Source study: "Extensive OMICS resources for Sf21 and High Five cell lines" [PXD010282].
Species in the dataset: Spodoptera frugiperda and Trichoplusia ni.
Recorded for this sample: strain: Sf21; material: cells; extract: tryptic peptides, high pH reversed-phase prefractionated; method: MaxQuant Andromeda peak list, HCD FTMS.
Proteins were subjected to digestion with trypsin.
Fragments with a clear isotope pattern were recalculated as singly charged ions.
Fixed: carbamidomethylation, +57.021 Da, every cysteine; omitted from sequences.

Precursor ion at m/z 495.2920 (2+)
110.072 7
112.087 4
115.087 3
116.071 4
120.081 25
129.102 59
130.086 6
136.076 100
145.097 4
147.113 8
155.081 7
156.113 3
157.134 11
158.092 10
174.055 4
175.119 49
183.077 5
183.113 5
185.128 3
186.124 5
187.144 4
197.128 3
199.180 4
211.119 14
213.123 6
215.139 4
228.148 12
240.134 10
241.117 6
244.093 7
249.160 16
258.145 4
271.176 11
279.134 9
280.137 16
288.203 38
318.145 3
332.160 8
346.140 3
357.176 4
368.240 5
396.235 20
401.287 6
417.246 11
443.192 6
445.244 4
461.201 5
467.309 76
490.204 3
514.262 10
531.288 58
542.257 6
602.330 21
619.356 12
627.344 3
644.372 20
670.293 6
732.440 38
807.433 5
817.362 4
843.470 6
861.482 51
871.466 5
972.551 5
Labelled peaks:
R-NH3 immonium: 112.087
y1-NH3: 158.092
y1: 175.119
b2-H2O: 240.134
b2-NH3: 241.117
b2: 258.145
y2-NH3: 271.176
y2: 288.203
y3: 401.287
int(EIW(diox)-H2O): 443.192
int(IW(diox)L): 445.244
int(EIW(diox)): 461.201
y4-NH3: 602.330
y4: 619.356
y5: 732.440
y6-H2O: 843.470
y6: 861.482
Putative peptide: KEIW(diox)LLR (good, 90%)
Molecular formula: C46H76N12O12; Calculated monoisotopic mass: 988.5706 Da; Matched intensity: 31%; Neutral mass: 988.569 Da; Order taken from the database: none